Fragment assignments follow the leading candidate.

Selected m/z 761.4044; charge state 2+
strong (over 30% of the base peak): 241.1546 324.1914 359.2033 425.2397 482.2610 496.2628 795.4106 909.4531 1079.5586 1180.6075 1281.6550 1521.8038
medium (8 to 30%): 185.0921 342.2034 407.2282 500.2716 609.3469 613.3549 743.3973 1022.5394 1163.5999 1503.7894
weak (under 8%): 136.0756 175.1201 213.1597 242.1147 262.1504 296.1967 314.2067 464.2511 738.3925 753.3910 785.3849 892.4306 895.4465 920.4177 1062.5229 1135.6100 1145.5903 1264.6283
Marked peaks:
y1 175.12
int PS 185.09
a2 213.16
b2 241.15
y2 262.15
a3 314.21
b3-H2O 324.19
b3 342.20
y3 359.20
b4-H2O 425.24
b5-H2O 482.26
y4 496.26
b5 500.27
y5 609.35
b6 613.35
y6 738.39
y7 795.41
y8-NH3 892.43
b9-H2O 895.45
y8 909.45
y9 1022.54
y10-NH3 1062.52
y10 1079.56
a11 1135.61
b11-H2O 1145.59
b11 1163.60
y11 1180.61
y12-NH3 1264.63
y12 1281.66
prec 1521.80
Putative peptide: (fo)-VLTTGINGELHPSR, strong
Mods: formylation on the N-terminus; Precursor mass error: -0.3 ppm; Bond coverage: 12 of 13

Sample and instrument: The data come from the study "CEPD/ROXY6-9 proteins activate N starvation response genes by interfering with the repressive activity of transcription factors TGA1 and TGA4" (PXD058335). Origin (species): Arabidopsis thaliana. Sample details: strain: Col-0; material: root; treatment: biotin 150 µM, 1 h; extract: streptavidin pull-down of biotinylated proteins. Digested with trypsin. The instrument in this experiment was Q Exactive HF. Fragment m/z values are singly charged equivalents where a charge could be assigned, and as recorded otherwise.